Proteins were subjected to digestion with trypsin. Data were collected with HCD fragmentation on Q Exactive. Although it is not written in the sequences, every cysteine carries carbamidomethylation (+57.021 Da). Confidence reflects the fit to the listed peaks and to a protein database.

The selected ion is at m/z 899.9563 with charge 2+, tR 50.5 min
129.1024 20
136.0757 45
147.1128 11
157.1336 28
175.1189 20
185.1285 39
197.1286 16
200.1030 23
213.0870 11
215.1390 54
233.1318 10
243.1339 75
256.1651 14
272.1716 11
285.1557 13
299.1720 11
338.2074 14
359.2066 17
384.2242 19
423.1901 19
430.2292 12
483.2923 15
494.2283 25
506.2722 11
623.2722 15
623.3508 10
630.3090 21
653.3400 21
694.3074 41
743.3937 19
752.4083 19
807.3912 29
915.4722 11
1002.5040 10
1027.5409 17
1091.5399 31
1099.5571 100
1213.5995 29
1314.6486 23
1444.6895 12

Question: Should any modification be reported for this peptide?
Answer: No, nothing to report.

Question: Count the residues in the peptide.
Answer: Length: 15 residues.

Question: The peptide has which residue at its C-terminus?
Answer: R = arginine.

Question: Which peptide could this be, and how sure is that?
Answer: ELLETNPSYVFFSPR
Assignment confidence: 99%
Not ruled out: n/a

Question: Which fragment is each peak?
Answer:
* 136.08 = immonium Y
* 175.12 = y1
* 215.14 = a2
* 243.13 = b2
* 272.17 = y2
* 338.21 = b3-H2O
* 359.21 = y3
* 506.27 = y4
* 653.34 = y5
* 752.41 = y6
* 915.47 = y7
* 1002.50 = y8
* 1099.56 = y9
* 1213.60 = y10
* 1314.65 = y11

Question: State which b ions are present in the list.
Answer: b2.

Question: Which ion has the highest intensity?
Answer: The peak at m/z 1099.5571 comes from y9, that is, the last 9 residues (PSYVFFSPR), charge 1+.

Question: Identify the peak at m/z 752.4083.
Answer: m/z 752.4083 = y6; the last 6 residues (VFFSPR), charge 1+.

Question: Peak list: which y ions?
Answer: y1, y2, y3, y4, y5, y6, y7, y8, y9, y10 and y11.